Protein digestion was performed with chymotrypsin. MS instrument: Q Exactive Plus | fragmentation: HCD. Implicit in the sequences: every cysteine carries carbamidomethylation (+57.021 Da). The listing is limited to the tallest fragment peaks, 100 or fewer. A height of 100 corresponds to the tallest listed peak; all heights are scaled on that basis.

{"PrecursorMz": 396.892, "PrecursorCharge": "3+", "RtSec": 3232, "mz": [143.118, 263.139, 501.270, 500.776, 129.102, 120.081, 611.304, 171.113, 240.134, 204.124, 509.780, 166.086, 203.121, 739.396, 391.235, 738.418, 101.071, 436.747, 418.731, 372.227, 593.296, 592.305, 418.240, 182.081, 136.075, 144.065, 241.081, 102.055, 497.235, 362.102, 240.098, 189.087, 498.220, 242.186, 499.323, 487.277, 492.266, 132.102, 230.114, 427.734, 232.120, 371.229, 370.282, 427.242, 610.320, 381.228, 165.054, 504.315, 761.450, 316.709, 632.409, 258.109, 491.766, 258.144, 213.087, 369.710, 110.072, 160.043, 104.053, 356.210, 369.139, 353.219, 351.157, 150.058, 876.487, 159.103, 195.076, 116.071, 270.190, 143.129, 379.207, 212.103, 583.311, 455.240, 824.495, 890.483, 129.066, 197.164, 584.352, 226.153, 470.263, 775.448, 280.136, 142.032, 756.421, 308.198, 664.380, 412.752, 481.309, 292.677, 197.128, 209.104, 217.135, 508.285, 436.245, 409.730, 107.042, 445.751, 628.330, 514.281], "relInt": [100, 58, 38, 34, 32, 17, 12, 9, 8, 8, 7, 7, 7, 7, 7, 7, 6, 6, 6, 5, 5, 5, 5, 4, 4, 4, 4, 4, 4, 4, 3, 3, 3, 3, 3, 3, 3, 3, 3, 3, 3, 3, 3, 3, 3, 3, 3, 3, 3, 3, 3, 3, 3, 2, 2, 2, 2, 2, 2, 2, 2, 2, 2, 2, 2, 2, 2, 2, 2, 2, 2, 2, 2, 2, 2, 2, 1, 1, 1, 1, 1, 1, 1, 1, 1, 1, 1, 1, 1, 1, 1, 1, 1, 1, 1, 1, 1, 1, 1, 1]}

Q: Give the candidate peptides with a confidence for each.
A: GIQEEKLKPF
ID confidence: very high

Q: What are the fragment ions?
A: 166.086 = y1 +F, 263.139 = y2 +P, 391.235 = y3 +K, 504.315 = y4 +L, 632.409 = y5 +K, 316.709 = y5^2, 761.450 = y6 +E, 381.228 = y6^2, 890.483 = y7 +E, 445.751 = y7^2, 509.780 = y8^2 +Q, 171.113 = b2 +GI, 308.198 = y5-NH3^2, 372.227 = y6-H2O^2, 436.747 = y7-H2O^2, 500.776 = y8-H2O^2, 501.270 = y8-NH3^2, 143.118 = a2, 226.153 = internal KP, 230.114 = internal QE-CO, 240.098 = internal QE-H2O, 240.134 = internal EK-H2O, 242.186 = internal KL, 258.109 = internal QE, 258.144 = internal EK, 353.219 = internal EKL-H2O, 370.282 = internal KLK, 371.229 = internal EKL, 499.323 = internal EKLK, 101.071 = Q immonium, 102.055 = E immonium, 120.081 = F immonium

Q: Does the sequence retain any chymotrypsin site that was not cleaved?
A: 1 missed, following L7.

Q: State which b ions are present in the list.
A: b2.